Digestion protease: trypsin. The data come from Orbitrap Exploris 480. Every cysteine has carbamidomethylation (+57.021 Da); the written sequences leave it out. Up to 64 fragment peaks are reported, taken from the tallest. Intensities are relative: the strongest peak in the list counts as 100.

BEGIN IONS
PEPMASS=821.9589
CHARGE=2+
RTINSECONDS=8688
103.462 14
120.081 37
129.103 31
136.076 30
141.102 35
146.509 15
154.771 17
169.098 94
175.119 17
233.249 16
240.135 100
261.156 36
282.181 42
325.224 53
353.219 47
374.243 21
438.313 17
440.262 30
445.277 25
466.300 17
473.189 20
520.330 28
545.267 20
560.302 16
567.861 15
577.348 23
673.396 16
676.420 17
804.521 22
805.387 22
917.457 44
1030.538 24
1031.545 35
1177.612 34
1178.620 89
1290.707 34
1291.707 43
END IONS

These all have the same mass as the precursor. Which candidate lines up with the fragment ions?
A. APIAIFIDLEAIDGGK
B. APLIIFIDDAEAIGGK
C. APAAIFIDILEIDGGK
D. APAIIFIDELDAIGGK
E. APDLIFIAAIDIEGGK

Option: D; peptide: APAIIFIDELDAIGGK. b and y ions that find a matching peak: 10 for A, 5 for B, 3 for C, 13 for D and 2 for E.

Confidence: 0.99
Explained peaks: imm F = 120.081; y1-H2O = 129.103; a2 = 141.102; b2 = 169.098; b3 = 240.135; y3 = 261.156; PAI internal = 282.181; a4 = 325.224; b4 = 353.219; y4 = 374.243; y5 = 445.277; b5 = 466.300; DELD internal = 473.189; y6 = 560.302; y7 = 673.396; y9 = 917.457; y10 = 1030.538; y11 = 1177.612; y12 = 1290.707; y12 isotope = 1291.707